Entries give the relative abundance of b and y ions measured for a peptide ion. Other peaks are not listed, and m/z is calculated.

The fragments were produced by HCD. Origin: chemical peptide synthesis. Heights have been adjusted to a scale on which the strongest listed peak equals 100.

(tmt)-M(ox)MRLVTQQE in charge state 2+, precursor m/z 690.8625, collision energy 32
148.060	14	y1
276.119	56	y2
404.178	13	y3
438.753	23	b5(2+)
489.277	17	b6(2+)
505.225	17	y4
553.307	29	b7(2+)
617.336	100	b8(2+)
873.479	16	y7
876.500	26	b5

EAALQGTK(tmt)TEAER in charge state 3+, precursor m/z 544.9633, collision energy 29
175.119	9	y1
201.087	4	b2
272.124	8	b3
375.199	3	y3
385.208	2	b4
481.777	3	y6(2+)
532.301	10	y7(2+)
560.812	100	y8(2+)
605.289	3	y5
624.841	74	y9(2+)
681.383	33	y10(2+)
716.901	27	y11(2+)

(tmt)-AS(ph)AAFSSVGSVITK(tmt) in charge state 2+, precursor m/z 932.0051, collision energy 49
301.207	100	b1
376.276	89	y1
468.206	7	b2
477.323	52	y2
590.407	17	y3

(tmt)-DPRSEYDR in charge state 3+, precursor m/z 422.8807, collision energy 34
175.119	13	y1
345.197	66	b1
413.196	1	y6(2+)
453.209	9	y3
461.723	100	y7(2+)
546.762	1	b7(2+)
669.284	4	y5

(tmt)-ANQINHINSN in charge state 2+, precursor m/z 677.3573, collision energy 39
133.061	2	y1
220.093	5	y2
301.207	5	b1
334.136	2	y3
415.250	8	b2
454.251	75	b6(2+)
510.793	8	b7(2+)
543.309	39	b3
567.815	10	b8(2+)
584.279	3	y5
611.331	2	b9(2+)
656.393	33	b4
698.322	1	y6
770.436	100	b5
907.495	19	b6

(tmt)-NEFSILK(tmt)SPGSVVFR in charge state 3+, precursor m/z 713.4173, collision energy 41
175.119	100	y1
322.187	17	y2
344.213	51	b1
421.256	11	y3
473.256	67	b2
520.324	7	y4
603.364	9	y9(2+)
607.356	5	y5
620.324	33	b3
645.895	40	b7(2+)
659.906	12	y10(2+)
664.378	7	y6
707.356	55	b4
716.448	5	y11(2+)
759.964	7	y12(2+)
761.430	52	y7
766.448	12	b10(2+)
809.964	31	b11(2+)
820.440	34	b5
833.498	10	y13(2+)
848.462	40	y8
859.498	12	b12(2+)
898.019	4	y14(2+)
909.032	5	b13(2+)
933.524	20	b6
982.567	11	b14(2+)
1205.720	9	y9
1318.804	4	y10

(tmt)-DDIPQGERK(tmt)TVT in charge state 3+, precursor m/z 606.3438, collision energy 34
120.066	5	y1
219.134	1	y2
345.197	28	b1
417.274	21	y5(2+)
460.224	100	b2
481.795	2	y6(2+)
510.306	5	y7(2+)
570.796	6	b8(2+)
573.308	80	b3
622.862	30	y9(2+)
677.440	6	y4
679.404	74	y10(2+)
736.917	17	y11(2+)
798.419	6	b5
799.949	6	b10(2+)
855.441	2	b6
984.484	4	b7

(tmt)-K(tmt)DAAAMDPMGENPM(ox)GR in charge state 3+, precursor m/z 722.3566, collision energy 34
175.119	4	y1
232.140	2	y2
294.218	2	b1(2+)
351.731	28	b2(2+)
387.250	8	b3(2+)
422.768	14	b4(2+)
458.287	22	b5(2+)
476.229	2	y4
502.718	4	y9(2+)
523.807	11	b6(2+)
581.321	100	b7(2+)
587.428	1	b1
590.271	3	y5
629.847	5	b8(2+)
695.367	7	b9(2+)
723.878	2	b10(2+)
776.336	4	y7
788.399	4	b11(2+)
844.529	2	b4
845.421	3	b12(2+)
907.376	1	y8
915.566	3	b5
1004.429	9	y9
1046.607	1	b6
1161.634	5	b7

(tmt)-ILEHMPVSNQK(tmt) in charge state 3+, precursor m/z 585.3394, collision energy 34
343.254	6	b1
361.724	100	b4(2+)
376.276	24	y1
427.244	24	b5(2+)
451.269	41	y6(2+)
456.338	8	b2
475.770	7	b6(2+)
504.334	12	y2
516.789	6	y7(2+)
525.304	6	b7(2+)
568.820	1	b8(2+)
585.381	63	b3
618.377	14	y3
625.842	1	b9(2+)
705.409	53	y4
722.440	45	b4
804.478	9	y5
853.480	21	b5
901.530	28	y6

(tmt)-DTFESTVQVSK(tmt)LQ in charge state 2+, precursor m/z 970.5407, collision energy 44
147.076	4	y1
260.160	3	y2
345.197	100	b1
446.245	55	b2
593.313	31	b3
617.418	8	y3
704.450	14	y4
722.356	44	b4
803.519	6	y5
809.388	25	b5
840.964	2	b11(2+)
910.436	24	b6
931.577	4	y6
1009.504	11	b7
1030.646	2	y7
1137.562	10	b8
1236.631	2	b9

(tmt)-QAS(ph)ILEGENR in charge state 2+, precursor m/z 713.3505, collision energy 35
175.119	55	y1
289.162	100	y2
358.229	80	b1
418.204	3	y3
429.266	39	b2
475.226	86	y4
604.269	18	y5
717.353	18	y6
822.432	6	b5
830.437	25	y7
951.475	5	b6
1137.539	4	b8
1251.582	3	b9

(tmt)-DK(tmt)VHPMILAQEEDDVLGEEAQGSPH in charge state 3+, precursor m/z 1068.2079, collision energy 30
156.077	34	y1
253.130	79	y2
340.162	8	y3
345.197	16	b1
397.183	20	y4
469.795	58	b4(2+)
583.841	100	b6(2+)
596.279	16	y6
640.383	85	b7(2+)
696.926	78	b8(2+)
732.444	64	b9(2+)
796.473	40	b10(2+)
801.523	15	b3
860.995	28	b11(2+)
911.385	33	y9
925.516	14	b12(2+)
938.582	45	b4
983.029	16	b13(2+)
1024.469	27	y10
1040.543	74	b14(2+)
1090.077	43	b15(2+)
1123.538	14	y11
1146.619	24	b16(2+)
1239.651	14	b18(2+)
1279.760	10	b7
1304.172	17	b19(2+)
1403.720	14	b21(2+)
1475.747	17	b23(2+)